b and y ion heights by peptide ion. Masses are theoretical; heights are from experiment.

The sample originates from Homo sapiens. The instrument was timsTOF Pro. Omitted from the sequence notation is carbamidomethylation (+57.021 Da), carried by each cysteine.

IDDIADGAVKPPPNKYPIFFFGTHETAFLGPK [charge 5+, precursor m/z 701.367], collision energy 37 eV
> 244.1656:71 y2
> 301.1870:92 y3
> 344.1452:51 b3
> 414.2711:54 y4
> 500.2665:88 y9++
> 561.3395:47 y5
> 579.3011:98 y11++
> 632.3766:58 y6
> 702.3619:78 b14++
> 733.4243:14 y7
> 799.9037:100 y14++
> 862.4669:31 y8
> 896.4674:64 b17++
> 904.9722:73 y16++
> 986.5038:51 y17++
> 999.5258:12 y9
> 1100.5735:71 y10
> 1157.5950:58 y11
> 1192.6208:44 b12
> 1204.6255:72 y21++
> 1253.1519:14 y22++
> 1304.6633:45 y12
> 1601.8160:29 b29++

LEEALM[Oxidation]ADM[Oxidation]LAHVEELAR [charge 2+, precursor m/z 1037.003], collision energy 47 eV
> 359.2401:78 y3
> 372.1765:66 b3
> 443.2137:84 b4
> 488.2827:37 y4
> 556.2977:61 b5
> 617.3253:100 y5
> 703.3331:27 b6
> 716.3937:65 y6
> 774.3702:31 b7
> 853.4526:50 y7
> 889.3972:29 b8
> 924.4897:37 y8
> 1036.4326:9 b9
> 1037.5739:99 y9
> 1184.6093:62 y10
> 1299.6361:19 y11
> 1357.6127:22 b12
> 1370.6732:10 y12
> 1456.6810:9 b13

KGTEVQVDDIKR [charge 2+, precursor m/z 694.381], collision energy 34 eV
> 287.1714:32 b3
> 416.2140:8 b4
> 416.2980:100 y3
> 515.2824:13 b5
> 531.3250:81 y4
> 643.3409:37 b6
> 646.3519:45 y5
> 742.4094:16 b7
> 745.4203:42 y6
> 857.4363:40 b8
> 873.4789:46 y7
> 972.4633:15 b9
> 972.5472:25 y8
> 1085.5474:27 b10
> 1101.5898:22 y9
> 1202.6376:47 y10
> 1213.6423:13 b11
> 1259.6591:35 y11

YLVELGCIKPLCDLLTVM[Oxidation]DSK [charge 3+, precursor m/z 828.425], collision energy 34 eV
> 234.1448:36 y2
> 277.1547:100 b2
> 349.1718:21 y3
> 376.2231:31 b3
> 461.7493:35 y8++
> 496.2072:34 y4
> 505.2657:37 b4
> 595.2756:25 y5
> 599.2781:25 y10++
> 618.3497:32 b5
> 675.3712:14 b6
> 696.3232:31 y6
> 704.3466:28 y12++
> 768.3940:44 y13++
> 781.3913:29 b13++
> 809.4073:52 y7
> 835.4019:15 b7
> 894.4753:5 b15++
> 904.9514:12 y15++
> 922.4914:31 y8
> 933.4621:74 y16++
> 948.4859:6 b8
> 990.0042:42 y17++
> 1037.5183:28 y9
> 1054.5254:42 y18++
> 1076.5809:36 b9
> 1104.0597:17 y19++
> 1160.6017:41 y20++
> 1169.0806:23 b20++
> 1173.6337:16 b10
> 1197.5490:24 y10

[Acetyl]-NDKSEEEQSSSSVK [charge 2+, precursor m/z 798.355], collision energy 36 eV
> 246.1812:54 y2
> 333.2133:24 y3
> 487.2147:32 b4
> 507.2773:73 y5
> 594.3093:63 y6
> 722.3679:13 y7
> 745.2999:52 b6
> 851.4105:16 y8
> 980.4531:12 y9
> 1109.4957:100 y10
> 1196.5277:13 y11
> 1324.6227:13 y12
> 1350.5292:82 b12